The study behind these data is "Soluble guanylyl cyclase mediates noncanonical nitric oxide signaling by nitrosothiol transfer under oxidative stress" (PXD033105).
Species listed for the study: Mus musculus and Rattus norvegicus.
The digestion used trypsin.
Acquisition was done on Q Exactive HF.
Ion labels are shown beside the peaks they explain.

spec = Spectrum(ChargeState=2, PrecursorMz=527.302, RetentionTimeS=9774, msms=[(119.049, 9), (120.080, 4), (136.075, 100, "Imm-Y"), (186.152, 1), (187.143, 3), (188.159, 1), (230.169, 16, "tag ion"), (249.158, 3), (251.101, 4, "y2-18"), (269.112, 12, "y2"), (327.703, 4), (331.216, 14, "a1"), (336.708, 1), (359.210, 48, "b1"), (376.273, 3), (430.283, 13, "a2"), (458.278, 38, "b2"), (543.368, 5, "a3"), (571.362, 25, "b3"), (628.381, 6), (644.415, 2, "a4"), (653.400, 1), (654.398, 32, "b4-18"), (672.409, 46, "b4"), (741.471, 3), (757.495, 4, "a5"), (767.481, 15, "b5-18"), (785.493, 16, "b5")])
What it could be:
1. [+229.1629]-EVITIYS (prob. 0.98)
Modified residues: a TMT 6/10/11-plex tag on the N-terminus; Elemental formula: C46[13C]4H81N8[15N]O15; Bond coverage: 5 of 6; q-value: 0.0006